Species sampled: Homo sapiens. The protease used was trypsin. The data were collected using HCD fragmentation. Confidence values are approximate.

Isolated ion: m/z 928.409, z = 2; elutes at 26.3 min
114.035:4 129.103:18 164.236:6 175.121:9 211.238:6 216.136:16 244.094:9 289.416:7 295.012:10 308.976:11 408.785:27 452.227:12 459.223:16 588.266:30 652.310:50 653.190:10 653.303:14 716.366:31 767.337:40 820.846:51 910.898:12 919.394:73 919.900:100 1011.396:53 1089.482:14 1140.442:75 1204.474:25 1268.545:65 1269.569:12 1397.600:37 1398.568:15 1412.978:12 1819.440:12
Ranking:
  SKNEEKEEDDAENYR, very strong
Chemical formula: C74H114N22O34
Theoretical neutral mass: 1854.7868 Da
Intensity explained: 77%
Bond coverage: 9 of 14
From protein: Dimethyladenosine transferase 1, mitochondrial (TFB1M, Q8WVM0)
Residues the ladder does not order: S1-K2, N3-E4, E8-D9, A11-E12, N13-Y14
Explained peaks: 175.121 (y1), 216.136 (b2), 244.094 (internal NE), 452.227 (y3), 459.223 (b4), 588.266 (b5), 652.310 (y5), 716.366 (b6), 767.337 (y6), 820.846 (y13^2), 919.394 (parent-H2O^2), 919.900 (parent-NH3^2), 1011.396 (y8), 1089.482 (b9), 1140.442 (y9), 1268.545 (y10), 1397.600 (y11)